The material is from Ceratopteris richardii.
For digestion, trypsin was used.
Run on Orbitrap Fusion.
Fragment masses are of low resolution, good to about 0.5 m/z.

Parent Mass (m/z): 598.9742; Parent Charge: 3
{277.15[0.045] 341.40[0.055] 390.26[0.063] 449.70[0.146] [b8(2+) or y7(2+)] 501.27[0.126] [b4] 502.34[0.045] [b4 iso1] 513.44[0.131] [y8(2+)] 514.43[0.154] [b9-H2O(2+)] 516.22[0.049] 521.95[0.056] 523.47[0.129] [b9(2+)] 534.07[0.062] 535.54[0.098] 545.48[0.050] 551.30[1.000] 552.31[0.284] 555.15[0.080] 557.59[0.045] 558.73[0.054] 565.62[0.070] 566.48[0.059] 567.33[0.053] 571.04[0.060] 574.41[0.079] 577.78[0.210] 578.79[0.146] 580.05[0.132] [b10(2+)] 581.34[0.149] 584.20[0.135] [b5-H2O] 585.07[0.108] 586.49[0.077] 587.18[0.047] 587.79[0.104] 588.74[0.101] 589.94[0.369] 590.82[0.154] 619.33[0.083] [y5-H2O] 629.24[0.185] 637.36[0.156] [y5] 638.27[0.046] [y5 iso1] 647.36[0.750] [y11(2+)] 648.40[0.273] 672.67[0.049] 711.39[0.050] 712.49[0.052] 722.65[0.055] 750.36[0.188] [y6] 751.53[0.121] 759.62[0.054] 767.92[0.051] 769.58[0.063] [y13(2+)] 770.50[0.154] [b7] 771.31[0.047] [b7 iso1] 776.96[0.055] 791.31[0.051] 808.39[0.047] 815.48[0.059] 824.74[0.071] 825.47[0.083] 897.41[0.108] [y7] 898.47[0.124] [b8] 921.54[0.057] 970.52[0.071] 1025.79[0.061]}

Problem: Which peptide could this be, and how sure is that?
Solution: KEGWTPAQM(ox)LDYVLK [secure]

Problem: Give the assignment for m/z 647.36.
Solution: The annotation at m/z 647.36 is y11(2+), which stands for the last 11 residues (TPAQMLDYVLK), charge 2+.